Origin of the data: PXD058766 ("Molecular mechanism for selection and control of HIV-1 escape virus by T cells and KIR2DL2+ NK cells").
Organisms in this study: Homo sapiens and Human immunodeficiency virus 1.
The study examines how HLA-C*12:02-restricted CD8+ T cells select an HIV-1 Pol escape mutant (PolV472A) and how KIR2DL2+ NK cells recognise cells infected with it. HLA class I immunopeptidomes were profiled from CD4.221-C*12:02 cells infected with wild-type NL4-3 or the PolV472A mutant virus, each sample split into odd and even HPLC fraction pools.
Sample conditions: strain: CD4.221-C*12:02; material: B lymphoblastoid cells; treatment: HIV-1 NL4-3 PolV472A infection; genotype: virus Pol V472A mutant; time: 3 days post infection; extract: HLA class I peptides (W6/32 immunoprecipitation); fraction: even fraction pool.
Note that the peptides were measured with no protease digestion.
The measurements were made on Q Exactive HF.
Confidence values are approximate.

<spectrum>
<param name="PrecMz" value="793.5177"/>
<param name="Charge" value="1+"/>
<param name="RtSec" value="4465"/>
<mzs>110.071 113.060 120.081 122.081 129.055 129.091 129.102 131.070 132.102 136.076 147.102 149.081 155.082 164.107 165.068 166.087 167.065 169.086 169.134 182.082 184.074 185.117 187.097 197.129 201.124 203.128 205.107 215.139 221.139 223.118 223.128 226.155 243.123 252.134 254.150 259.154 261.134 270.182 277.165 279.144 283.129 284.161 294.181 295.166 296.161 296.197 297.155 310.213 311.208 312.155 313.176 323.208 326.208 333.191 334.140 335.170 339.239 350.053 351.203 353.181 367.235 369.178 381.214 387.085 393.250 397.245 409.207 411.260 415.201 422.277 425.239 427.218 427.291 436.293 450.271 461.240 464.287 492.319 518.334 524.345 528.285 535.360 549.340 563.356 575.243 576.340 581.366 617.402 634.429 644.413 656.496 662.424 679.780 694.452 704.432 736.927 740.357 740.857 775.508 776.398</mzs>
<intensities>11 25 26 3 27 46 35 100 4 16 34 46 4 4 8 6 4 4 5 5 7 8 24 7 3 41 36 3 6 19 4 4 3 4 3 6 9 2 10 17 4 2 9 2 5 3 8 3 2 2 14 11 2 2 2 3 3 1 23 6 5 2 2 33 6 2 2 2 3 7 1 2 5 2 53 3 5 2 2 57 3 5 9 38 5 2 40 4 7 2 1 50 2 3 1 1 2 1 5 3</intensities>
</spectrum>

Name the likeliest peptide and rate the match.
* VIGPPVVL 99%

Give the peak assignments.
132.102 is y1 | 270.182 is b3 | 339.239 is a4 | 367.235 is b4 | 427.291 is y4 | 436.293 is a5 | 464.287 is b5 | 524.345 is y5 | 535.360 is a6 | 563.356 is b6 | 581.366 is y6 | 634.429 is a7 | 644.413 is b7-H2O | 662.424 is b7 | 694.452 is y7 | 775.508 is precursor-H2O